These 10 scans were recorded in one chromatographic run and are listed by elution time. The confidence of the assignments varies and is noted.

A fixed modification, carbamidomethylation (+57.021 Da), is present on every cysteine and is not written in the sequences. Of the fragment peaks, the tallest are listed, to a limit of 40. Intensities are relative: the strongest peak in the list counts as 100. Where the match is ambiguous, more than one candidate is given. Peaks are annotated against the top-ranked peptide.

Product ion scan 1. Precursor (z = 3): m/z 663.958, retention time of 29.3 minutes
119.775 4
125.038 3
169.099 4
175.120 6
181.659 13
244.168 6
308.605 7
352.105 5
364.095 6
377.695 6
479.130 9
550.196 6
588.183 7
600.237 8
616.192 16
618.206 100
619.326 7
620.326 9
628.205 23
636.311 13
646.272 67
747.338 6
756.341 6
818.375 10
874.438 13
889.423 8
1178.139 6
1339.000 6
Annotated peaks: {"244.17": "y2", "747.34": "y7", "756.34": "b7", "818.38": "y8", "889.42": "y9"}
ID: AHTVM(ox)AEGGCAAAM(ox)GNANPK (prob. 90%)
PTMs: oxidation on M5 and oxidation on M14
Monoisotopic mass: 1988.8503 Da
Share of listed intensity explained: 10%
Precursor neutral mass: 1988.852 Da

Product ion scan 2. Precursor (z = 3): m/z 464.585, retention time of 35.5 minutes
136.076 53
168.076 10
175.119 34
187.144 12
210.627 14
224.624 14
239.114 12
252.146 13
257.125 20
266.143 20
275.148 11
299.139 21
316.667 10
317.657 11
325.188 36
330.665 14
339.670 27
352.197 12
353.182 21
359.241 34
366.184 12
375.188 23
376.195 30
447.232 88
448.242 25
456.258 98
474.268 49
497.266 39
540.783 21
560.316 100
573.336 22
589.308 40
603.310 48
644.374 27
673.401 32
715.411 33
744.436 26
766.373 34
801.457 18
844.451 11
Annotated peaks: {"175.12": "y1", "187.14": "a2", "497.27": "y8++", "540.78": "y9++", "589.31": "y4", "766.37": "y6-NH3"}
ID: LTPSPLGHEERR (prob. 90%)
PTMs: none
Monoisotopic mass: 1390.7317 Da
Share of listed intensity explained: 15%
Precursor neutral mass: 1390.733 Da
Further peaks fit a co-eluting peptide: RPGHTEAAVDLAR (3+), giving y3 359.24, b4 448.24, y4 474.27, y5 573.34, y6 644.37, y7 715.41, y8 844.45

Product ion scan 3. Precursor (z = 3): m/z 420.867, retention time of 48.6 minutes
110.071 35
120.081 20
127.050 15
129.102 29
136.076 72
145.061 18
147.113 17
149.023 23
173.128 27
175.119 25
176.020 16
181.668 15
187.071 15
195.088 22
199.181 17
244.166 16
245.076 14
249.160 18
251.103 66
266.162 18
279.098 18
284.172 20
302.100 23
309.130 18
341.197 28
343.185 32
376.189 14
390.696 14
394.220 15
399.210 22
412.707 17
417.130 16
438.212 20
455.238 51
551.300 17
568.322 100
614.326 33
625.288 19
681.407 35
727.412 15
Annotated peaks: {"110.07": "imm(H)", "129.10": "y1-H2O", "136.08": "imm(Y)", "145.06": "a2", "147.11": "y1", "187.07": "internal GE", "195.09": "internal GH", "245.08": "internal ED", "251.10": "internal DY-CO", "266.16": "y2-H2O", "279.10": "internal DY", "284.17": "y2", "302.10": "b3", "309.13": "internal NGH", "341.20": "y3", "417.13": "b4", "438.21": "y4-NH3", "455.24": "y4", "551.30": "y5-NH3", "568.32": "y5", "681.41": "y6"}
ID: DGEDYILNGHK (prob. 99%)
PTMs: none
Monoisotopic mass: 1259.5782 Da
Share of listed intensity explained: 64%
Precursor neutral mass: 1259.579 Da

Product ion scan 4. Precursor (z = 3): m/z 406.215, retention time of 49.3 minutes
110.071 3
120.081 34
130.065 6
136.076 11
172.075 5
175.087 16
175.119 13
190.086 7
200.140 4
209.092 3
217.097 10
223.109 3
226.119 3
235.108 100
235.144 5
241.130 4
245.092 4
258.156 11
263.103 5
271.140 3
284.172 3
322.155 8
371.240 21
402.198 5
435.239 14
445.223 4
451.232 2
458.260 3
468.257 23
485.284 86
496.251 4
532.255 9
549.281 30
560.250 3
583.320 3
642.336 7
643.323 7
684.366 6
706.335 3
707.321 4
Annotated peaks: {"110.07": "imm(H)", "136.08": "imm(Y)", "271.14": "b3", "284.17": "y2", "583.32": "y5", "684.37": "y6"}
ID: NGVYVTGLEHK (prob. 90%)
PTMs: none
Monoisotopic mass: 1215.6248 Da
Share of listed intensity explained: 6%
Precursor neutral mass: 1215.623 Da

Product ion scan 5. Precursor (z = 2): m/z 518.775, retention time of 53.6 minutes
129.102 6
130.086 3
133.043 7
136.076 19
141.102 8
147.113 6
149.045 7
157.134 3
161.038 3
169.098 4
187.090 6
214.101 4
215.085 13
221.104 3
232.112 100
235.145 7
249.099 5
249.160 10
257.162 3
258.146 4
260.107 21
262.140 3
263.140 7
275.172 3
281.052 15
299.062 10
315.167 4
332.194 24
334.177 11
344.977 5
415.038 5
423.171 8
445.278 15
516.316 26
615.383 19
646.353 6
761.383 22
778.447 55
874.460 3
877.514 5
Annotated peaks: {"129.10": "y1-H2O", "130.09": "y1-NH3", "147.11": "y1", "221.10": "a2", "249.10": "b2", "262.14": "y2"}
ID: (pyro)-QHSGIGVLDK (prob. 90%)
PTMs: cyclisation to pyroglutamate on the N-terminus
Monoisotopic mass: 1035.5349 Da
Share of listed intensity explained: 5%
Precursor neutral mass: 1035.535 Da
Further peaks fit a co-eluting peptide: CVYVAIGQK (2+), giving b2 260.11, y2 275.17, y3 332.19, b3 423.17, y4 445.28, y5 516.32, y6 615.38, y7 778.45, y8 877.51

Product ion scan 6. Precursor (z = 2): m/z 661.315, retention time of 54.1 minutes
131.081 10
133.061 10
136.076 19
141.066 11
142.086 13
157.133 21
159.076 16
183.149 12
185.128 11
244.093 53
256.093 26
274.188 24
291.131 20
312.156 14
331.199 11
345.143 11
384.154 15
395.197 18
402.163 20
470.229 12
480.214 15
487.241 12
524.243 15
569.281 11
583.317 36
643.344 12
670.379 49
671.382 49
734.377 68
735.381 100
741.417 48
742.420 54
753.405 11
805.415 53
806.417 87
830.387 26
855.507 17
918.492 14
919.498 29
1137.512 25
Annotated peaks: {"136.08": "imm(Y)", "157.13": "a2", "185.13": "b2", "274.19": "y2", "583.32": "y5", "830.39": "y7", "1137.51": "y10"}
ID: ALSGYSCPPDVR (prob. 90%)
PTMs: only the fixed ones
Monoisotopic mass: 1320.6132 Da
Share of listed intensity explained: 15%
Precursor neutral mass: 1320.615 Da
Further peaks fit a co-eluting peptide: GTDQIAPLEM(ox)TK (2+), giving b2 159.08, y3 395.20, b4 402.16, y4 524.24, y6 734.38, y7 805.42

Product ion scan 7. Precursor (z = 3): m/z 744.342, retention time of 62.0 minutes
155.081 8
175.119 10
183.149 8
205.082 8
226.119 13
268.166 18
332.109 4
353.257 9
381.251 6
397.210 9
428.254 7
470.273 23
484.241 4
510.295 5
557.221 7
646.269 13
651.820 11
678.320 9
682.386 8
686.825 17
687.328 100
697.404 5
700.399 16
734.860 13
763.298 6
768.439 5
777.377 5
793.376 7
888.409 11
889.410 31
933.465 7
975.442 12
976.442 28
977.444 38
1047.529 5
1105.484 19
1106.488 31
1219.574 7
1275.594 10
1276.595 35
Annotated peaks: {"205.08": "y2", "646.27": "y6", "734.86": "y14++", "763.30": "b7", "793.38": "b15++"}
ID: VGM(ox)TENDPQAVKDLAPQSEDA (prob. 60%)
Precursor neutral mass: 2230.004 Da
Further peaks fit a co-eluting peptide: LPGLESPEEESAAR (2+), giving y1 175.12, b3 268.17, b4 381.25, b5 510.30, y8 888.41, y9 975.44

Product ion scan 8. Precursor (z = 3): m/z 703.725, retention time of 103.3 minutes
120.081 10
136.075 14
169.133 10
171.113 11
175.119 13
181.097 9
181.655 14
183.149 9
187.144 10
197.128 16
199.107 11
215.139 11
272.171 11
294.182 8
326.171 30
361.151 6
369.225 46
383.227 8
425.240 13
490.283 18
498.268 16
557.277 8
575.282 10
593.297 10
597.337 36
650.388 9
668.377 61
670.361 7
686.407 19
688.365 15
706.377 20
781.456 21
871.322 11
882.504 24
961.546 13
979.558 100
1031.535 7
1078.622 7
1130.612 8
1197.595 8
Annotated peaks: {"136.08": "imm(Y)", "171.11": "internal AV", "175.12": "y1", "181.10": "internal PT-H2O", "187.14": "a2", "197.13": "b2-H2O", "199.11": "internal PT", "215.14": "b2", "272.17": "y2", "326.17": "internal PVE", "369.23": "y3", "383.23": "internal PTIA", "425.24": "internal PVEV", "490.28": "y9++", "498.27": "y4", "575.28": "b6-H2O", "593.30": "b6", "597.34": "y5", "668.38": "y6", "688.37": "b7-H2O", "706.38": "b7", "781.46": "y7", "882.50": "y8", "961.55": "y9-H2O", "979.56": "y9", "1031.54": "b10", "1078.62": "y10", "1130.61": "b11"}
ID: LTSYGALPVEVPTIAVEPPR (prob. 99%)
PTMs: none
Monoisotopic mass: 2108.1518 Da
Share of listed intensity explained: 83%
Precursor neutral mass: 2108.153 Da

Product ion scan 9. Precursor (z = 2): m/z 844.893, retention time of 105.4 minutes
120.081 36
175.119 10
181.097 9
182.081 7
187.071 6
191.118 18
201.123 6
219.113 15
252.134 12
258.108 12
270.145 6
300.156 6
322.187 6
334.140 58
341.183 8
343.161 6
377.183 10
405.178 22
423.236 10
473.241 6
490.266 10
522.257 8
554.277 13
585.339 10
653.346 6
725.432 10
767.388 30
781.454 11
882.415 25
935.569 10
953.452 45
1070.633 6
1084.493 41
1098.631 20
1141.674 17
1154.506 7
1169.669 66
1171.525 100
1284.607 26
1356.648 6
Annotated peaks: {"120.08": "imm(F)", "175.12": "y1", "187.07": "internal AD", "191.12": "a2", "201.12": "internal LS", "219.11": "b2", "258.11": "internal ADA", "300.16": "internal DAL", "322.19": "y2", "334.14": "b3", "377.18": "a4", "405.18": "b4", "423.24": "y3", "554.28": "y4", "653.35": "y5", "767.39": "y6", "882.42": "y7", "953.45": "y8", "1084.49": "y9", "1154.51": "y10-NH3", "1171.53": "y10", "1284.61": "y11"}
ID: FADALSMADNVMTFR (prob. 99%)
PTMs: none
Monoisotopic mass: 1687.7698 Da
Share of listed intensity explained: 69%
Precursor neutral mass: 1687.771 Da

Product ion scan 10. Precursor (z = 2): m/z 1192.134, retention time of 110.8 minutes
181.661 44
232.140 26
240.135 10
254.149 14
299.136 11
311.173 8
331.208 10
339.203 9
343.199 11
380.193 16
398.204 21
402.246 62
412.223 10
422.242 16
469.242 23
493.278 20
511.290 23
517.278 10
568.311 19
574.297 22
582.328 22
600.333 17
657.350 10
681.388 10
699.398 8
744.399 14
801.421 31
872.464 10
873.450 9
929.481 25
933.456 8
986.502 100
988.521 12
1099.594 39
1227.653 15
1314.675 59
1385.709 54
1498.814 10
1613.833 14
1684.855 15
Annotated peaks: {"232.14": "y2", "254.15": "b3-H2O", "331.21": "y3", "343.20": "b4", "402.25": "y4", "412.22": "b5-H2O", "511.29": "b6-H2O", "517.28": "y5", "574.30": "y6", "582.33": "b7-H2O", "600.33": "b7", "681.39": "b8-H2O", "699.40": "b8", "744.40": "y8", "801.42": "y9", "872.46": "y10", "929.48": "y11", "986.50": "y12", "1099.59": "y13", "1227.65": "y14", "1314.68": "y15", "1385.71": "y16", "1498.81": "y17", "1613.83": "y18", "1684.86": "y19"}
ID: LSAASVAVADLASQLGGAGGLGDAVGR (prob. 99%)
PTMs: none
Monoisotopic mass: 2382.2503 Da
Share of listed intensity explained: 73%
Precursor neutral mass: 2382.253 Da

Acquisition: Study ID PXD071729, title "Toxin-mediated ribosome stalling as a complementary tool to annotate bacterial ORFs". The sample is from Mycobacterium tuberculosis H37Rv. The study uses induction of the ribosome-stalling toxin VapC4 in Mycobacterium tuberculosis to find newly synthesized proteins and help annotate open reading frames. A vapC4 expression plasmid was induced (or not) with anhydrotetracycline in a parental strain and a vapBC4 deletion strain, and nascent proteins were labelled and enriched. Proteins were cut into peptides with trypsin. What were the spectra measured on? Orbitrap Eclipse.